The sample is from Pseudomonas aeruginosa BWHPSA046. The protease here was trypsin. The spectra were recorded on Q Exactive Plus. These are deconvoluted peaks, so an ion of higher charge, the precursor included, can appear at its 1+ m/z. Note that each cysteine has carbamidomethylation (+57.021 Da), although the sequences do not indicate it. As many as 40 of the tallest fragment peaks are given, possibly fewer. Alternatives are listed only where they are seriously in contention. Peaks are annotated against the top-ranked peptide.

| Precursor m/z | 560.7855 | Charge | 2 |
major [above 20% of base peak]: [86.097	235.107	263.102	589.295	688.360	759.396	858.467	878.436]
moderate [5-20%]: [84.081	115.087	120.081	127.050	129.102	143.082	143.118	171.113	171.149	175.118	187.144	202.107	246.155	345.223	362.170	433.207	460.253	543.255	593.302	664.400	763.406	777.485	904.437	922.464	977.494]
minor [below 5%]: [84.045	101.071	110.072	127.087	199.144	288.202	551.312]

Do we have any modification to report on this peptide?
Modifications to report: none.

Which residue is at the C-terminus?
R (arginine).

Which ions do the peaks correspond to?
175.118 → y1
246.155 → y2
345.223 → y3
460.253 → y4
589.295 → y5
688.360 → y6
759.396 → y7
858.467 → y8
263.102 → b2
362.170 → b3
433.207 → b4
235.107 → a2
143.118 → int. VA-CO
171.113 → int. VA
84.045 → imm(E-H2O)
120.081 → imm(F)

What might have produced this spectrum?
DFVAVEDVAR (very high)

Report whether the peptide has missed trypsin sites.
There are none.

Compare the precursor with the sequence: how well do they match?
The calculated m/z comes out at 560.7853, for an error of +0.4 ppm.

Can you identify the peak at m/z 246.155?
Ion: y2. m/z: 246.155. Corresponds to the last 2 residues (AR), charge 1+.